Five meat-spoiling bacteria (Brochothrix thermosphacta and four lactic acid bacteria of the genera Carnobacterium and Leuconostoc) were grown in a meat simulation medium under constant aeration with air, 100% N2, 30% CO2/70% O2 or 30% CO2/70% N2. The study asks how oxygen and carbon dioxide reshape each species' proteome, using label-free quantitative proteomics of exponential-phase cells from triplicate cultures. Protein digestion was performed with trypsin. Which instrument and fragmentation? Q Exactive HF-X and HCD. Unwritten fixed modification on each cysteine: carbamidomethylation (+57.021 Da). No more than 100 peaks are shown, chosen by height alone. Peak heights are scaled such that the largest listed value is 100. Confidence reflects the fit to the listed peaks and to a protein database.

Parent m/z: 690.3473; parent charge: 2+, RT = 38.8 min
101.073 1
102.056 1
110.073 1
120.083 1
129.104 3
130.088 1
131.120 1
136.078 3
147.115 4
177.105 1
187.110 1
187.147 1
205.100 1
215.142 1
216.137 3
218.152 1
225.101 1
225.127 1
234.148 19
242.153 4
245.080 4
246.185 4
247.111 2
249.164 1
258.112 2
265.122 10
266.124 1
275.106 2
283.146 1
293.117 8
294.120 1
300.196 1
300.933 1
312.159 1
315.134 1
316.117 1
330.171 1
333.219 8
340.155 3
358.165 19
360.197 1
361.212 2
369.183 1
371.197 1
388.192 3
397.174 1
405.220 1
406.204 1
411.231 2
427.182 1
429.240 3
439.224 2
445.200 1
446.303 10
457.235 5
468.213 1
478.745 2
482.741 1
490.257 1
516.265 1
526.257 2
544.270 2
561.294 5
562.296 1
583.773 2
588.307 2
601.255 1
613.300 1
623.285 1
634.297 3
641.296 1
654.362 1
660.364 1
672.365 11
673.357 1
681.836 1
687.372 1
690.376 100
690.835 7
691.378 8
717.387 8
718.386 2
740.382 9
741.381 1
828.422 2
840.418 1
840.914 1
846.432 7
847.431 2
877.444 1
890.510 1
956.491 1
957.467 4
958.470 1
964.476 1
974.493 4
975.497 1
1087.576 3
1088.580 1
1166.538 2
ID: EYLQEGVAEDVK
ID confidence: almost certain, 99%
PTMs: none
Chemical formula: C60H94N14O23
Calculated monoisotopic mass: 1378.6616 Da
Bonds covered: 10 of 11
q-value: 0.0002
Taxon: Carnobacterium divergens
Precursor neutral mass: 1378.680 Da
Identified fragments: a2 265.122; b2 293.117; y7 717.387; y8 846.432; y5 561.294; y9-NH3 957.467; y9 974.493; y1 147.115; y2 246.185; y1-H2O 129.104; y10 1087.576; b3-H2O 388.192; imm. Y 136.078; b2-H2O 275.106; y5-NH3 544.270; y9-H2O++ 478.745; y3 361.212; y8 isotope 847.431; y7 isotope 718.386; y8-H2O 828.422; y4 490.257; y9-NH3 isotope 958.470; imm. Q 101.073; y10 isotope 1088.580; y6 660.364; LQE internal 371.197; b3 406.204; y5 isotope 562.296; YLQ internal 405.220; parent-NH3++ 681.836; y9 isotope 975.497; y1-NH3 130.088; a2 isotope 266.124; b2 isotope 294.120; AED internal 316.117; QEG internal 315.134; a1 102.056